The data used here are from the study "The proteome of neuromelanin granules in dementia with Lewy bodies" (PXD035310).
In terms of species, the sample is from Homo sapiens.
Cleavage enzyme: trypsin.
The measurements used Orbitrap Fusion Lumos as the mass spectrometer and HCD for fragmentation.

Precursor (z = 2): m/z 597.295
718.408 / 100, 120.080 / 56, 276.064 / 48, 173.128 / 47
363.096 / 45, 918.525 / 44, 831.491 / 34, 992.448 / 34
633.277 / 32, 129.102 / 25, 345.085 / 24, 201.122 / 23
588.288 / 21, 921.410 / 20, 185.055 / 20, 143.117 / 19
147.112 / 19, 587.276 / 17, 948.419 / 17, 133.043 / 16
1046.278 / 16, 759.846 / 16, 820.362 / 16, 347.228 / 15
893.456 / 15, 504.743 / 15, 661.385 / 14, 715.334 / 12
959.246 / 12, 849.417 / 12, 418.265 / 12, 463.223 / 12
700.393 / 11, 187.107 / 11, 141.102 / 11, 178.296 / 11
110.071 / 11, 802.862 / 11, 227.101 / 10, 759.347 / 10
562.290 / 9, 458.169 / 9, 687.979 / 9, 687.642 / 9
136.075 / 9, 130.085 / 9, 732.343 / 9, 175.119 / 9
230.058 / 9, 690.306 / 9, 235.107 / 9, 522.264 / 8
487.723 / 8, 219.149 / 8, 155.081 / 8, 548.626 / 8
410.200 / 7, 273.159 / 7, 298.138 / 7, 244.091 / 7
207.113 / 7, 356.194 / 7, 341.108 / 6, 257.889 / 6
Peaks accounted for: [(147.112, "y1 +K"), (347.228, "y3 +TV"), (418.265, "y4 +A"), (661.385, "y7 +SGV"), (718.408, "y8 +G"), (831.491, "y9 +L"), (918.525, "y10 +S"), (276.064, "b2 +C[+57.0215]D"), (363.096, "b3 +S"), (129.102, "y1-H2O"), (130.085, "y1-NH3"), (700.393, "y8-H2O"), (345.085, "b3-H2O"), (458.169, "b4-H2O"), (133.043, "a1"), (588.288, "p-H2O++")]
Call: C[+57.0215]DSLGSGVATVK, probability 0.99
Theoretical neutral mass: 1192.5758 Da; Matched intensity: 40%; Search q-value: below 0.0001; Protein: Reticulon-3 (RTN3, O95197); Location: 458-469